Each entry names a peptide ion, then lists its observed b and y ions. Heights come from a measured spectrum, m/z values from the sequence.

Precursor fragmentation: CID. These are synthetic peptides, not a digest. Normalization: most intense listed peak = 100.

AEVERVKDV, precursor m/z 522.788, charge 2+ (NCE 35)
201.087 24 b2
233.113 12 y2
300.155 5 b3
342.687 3 b6 2+
361.208 8 y3
373.214 5 y6 2+
406.735 10 b7 2+
422.748 57 y7 2+
429.198 3 b4
460.277 5 y4
464.248 100 b8 2+
487.269 10 y8 2+
585.299 9 b5
616.378 12 y5
684.367 22 b6
745.420 18 y6
812.462 31 b7
844.489 30 y7

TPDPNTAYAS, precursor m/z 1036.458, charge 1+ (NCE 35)
525.230 14 b5
626.278 30 y6
697.315 43 b7
723.331 86 y7
838.358 7 y8
860.378 86 b8
931.416 100 b9
935.411 5 y9

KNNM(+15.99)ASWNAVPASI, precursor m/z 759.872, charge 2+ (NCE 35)
387.224 48 y4
486.292 4 y5
566.764 2 b10 2+
650.809 5 b12 2+
662.293 1 b6
671.372 1 y7
694.325 7 b13 2+
848.372 2 b7
857.452 1 y8
962.415 2 b8
1033.452 5 b9
1132.520 100 b10

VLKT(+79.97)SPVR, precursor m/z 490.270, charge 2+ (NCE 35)
175.119 3 y1
213.160 4 b2
341.255 4 b3
371.240 6 y3
384.194 35 y6 2+
440.736 100 y7 2+
458.272 17 y4
522.269 2 b4
639.286 4 y5
767.381 13 y6
805.422 1 b7

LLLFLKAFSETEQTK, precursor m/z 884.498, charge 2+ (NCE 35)
340.259 12 b3
376.219 5 y3
485.230 1 y8 2+
487.328 27 b4
505.262 6 y4
517.326 1 b9 2+
581.847 2 b10 2+
584.796 7 y10 2+
600.412 13 b5
606.309 19 y5
632.371 2 b11 2+
641.338 7 y11 2+
696.892 2 b12 2+
714.872 18 y12 2+
728.507 6 b6
735.352 13 y6
760.922 3 b13 2+
771.414 36 y13 2+
799.544 32 b7
811.445 6 b14 2+
822.384 37 y7
827.956 8 y14 2+
946.612 16 b8
969.452 57 y8
1033.644 7 b9
1040.490 100 y9
1162.687 7 b10
1168.584 57 y10
1263.735 4 b11
1281.668 24 y11
1392.777 6 b12
1428.737 10 y12
1520.836 6 b13
1541.821 3 y13
1621.884 4 b14

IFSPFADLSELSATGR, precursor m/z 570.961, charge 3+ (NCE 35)
232.140 4 y2
261.160 39 b2
302.674 4 y6 2+
333.188 14 y3
348.192 21 b3
404.225 46 y4
410.712 4 y8 2+
467.254 7 y9 2+
491.257 68 y5
524.767 4 y10 2+
560.286 4 y11 2+
592.313 7 b5
604.341 21 y6
663.350 11 b6
682.346 29 y13 2+
725.862 100 y14 2+
733.384 7 y7
778.377 18 b7
799.396 7 y15 2+
820.416 7 y8
891.461 14 b8
1107.536 46 b10

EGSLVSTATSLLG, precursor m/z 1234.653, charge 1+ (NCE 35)
486.256 2 b5
561.324 2 y6
662.372 2 y7
674.336 6 b7
745.373 7 b8
749.404 4 y8
846.420 7 b9
933.452 10 b10
961.556 1 y10
1046.536 41 b11
1105.610 17 y12
1159.620 100 b12

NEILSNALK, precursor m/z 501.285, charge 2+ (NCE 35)
147.113 4 y1
244.093 31 b2
260.197 7 y2
331.234 2 y3
357.177 46 b3
379.742 2 y7 2+
444.263 2 y8 2+
445.277 18 y4
470.261 100 b4
532.309 25 y5
557.293 2 b5
645.393 67 y6
742.373 21 b7
758.477 63 y7
855.457 7 b8